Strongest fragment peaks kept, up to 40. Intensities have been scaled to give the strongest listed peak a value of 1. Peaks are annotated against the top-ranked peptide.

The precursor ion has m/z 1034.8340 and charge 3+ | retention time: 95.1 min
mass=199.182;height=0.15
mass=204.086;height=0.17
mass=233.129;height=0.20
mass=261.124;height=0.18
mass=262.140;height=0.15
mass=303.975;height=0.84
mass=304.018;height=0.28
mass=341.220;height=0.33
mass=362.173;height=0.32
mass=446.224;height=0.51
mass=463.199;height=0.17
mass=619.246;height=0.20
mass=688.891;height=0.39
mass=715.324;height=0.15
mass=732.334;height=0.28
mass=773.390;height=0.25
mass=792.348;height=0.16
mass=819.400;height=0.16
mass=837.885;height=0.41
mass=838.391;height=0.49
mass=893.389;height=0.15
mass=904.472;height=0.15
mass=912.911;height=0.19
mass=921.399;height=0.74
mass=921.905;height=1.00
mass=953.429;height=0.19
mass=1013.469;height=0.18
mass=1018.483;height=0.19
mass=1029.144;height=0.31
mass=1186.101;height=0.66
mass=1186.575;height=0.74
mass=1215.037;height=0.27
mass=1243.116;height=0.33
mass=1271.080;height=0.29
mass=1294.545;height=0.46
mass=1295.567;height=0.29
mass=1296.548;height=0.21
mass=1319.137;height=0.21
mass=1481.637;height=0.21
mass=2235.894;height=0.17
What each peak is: {"y2": 262.140, "y4": 446.224, "y8": 953.429, "y15^2": 838.391, "y21^2": 1186.101, "b5": 619.246, "b6": 732.334, "prec-NH3^3": 1029.144}
Candidate: C(cam)SENKLPVELQELSGLSHQYWSAPSDK
Probability: 60%
Observed mass: 3101.480 Da

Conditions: The sample derives from Bos taurus. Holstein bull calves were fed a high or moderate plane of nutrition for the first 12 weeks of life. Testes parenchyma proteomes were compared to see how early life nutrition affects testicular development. The proteins underwent trypsin digestion. Fragment spectra were generated by HCD and measured on Q Exactive.